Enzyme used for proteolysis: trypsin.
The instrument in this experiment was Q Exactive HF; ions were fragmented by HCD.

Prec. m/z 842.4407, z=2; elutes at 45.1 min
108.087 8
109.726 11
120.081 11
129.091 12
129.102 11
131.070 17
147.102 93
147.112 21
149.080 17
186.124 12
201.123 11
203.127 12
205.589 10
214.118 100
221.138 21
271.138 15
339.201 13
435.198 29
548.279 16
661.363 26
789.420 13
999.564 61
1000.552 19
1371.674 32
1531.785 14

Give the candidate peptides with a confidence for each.
VNVGGEEPLQIIC(+57.02)GAK [secure]

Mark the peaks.
| m/z | ion |
|---|---|
| 147.112 | y1 +K |
| 435.198 | y4 +C(+57.02)GA |
| 548.279 | y5 +I |
| 661.363 | y6 +I |
| 789.420 | y7 +Q |
| 999.564 | y9 +PL |
| 1371.674 | y13 |
| 214.118 | b2 +VN |
| 129.102 | y1-H2O |
| 201.123 | y2-NH3 |
| 186.124 | a2 |
| 271.138 | internal NVG |
| 339.201 | internal PLQ |

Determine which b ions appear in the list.
b2.

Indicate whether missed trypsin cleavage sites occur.
No, none.

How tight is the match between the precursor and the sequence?
Using the theoretical m/z of 842.4404, one obtains an error of +0.4 ppm.

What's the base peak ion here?
Assignment for m/z 214.118: b2, i.e. the first 2 residues (VN), charge 1+.